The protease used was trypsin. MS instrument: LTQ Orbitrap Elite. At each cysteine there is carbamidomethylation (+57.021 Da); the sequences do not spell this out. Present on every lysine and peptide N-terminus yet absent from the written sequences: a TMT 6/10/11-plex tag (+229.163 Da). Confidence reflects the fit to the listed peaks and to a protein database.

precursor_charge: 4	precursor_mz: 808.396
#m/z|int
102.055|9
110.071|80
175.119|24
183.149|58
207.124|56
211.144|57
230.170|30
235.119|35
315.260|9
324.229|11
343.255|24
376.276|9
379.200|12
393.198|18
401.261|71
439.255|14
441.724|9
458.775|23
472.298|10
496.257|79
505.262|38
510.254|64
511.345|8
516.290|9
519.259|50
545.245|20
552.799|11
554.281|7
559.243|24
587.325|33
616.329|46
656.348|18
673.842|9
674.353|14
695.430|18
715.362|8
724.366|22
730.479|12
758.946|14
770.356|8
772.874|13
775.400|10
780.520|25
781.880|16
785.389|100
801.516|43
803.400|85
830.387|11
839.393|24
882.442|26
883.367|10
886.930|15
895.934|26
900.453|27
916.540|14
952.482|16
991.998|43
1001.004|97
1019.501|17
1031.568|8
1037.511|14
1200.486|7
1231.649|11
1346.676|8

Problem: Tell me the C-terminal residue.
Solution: It is arginine (R).

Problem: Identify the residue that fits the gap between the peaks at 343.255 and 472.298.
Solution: Peak-to-peak difference 129.043; matches glutamate (E), residue mass 129.043.

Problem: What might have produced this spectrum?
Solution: IEDS[+79.9663]EPHIPLIDDTDAEDDAPTKR, probability 90%; alternatively IEDSEPHIPLIDDT[+79.9663]DAEDDAPTKR, probability 5%

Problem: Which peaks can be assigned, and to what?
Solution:
mz,ion
102.06,imm E
110.07,imm H
175.12,y1
183.15,int IP-CO
207.12,int PH-CO
211.14,int IP
230.17,whole tag
235.12,int PH
315.26,a1
324.23,int IPL
343.26,b1
401.26,y5^2+
439.26,int PLID
458.78,y6^2+
472.30,b2
510.25,b7-H3PO4^2+
516.29,y7^2+
554.28,int PLIDD
559.24,b7^2+
587.33,b3
616.33,y9^2+
656.35,b4-H3PO4
673.84,y10^2+
715.36,y11-H2O^2+
724.37,y11^2+
730.48,y4
772.87,y12-H2O^2+
781.88,y12^2+
785.39,b5-H3PO4
801.52,y5
830.39,y13-H2O^2+
839.39,y13^2+
882.44,b6-H3PO4
883.37,b5
886.93,y14-H2O^2+
895.93,y14^2+
916.54,y6
952.48,y15^2+
992.00,y16-H2O^2+
1001.00,y16^2+
1031.57,y7
1231.65,y9
1346.68,y10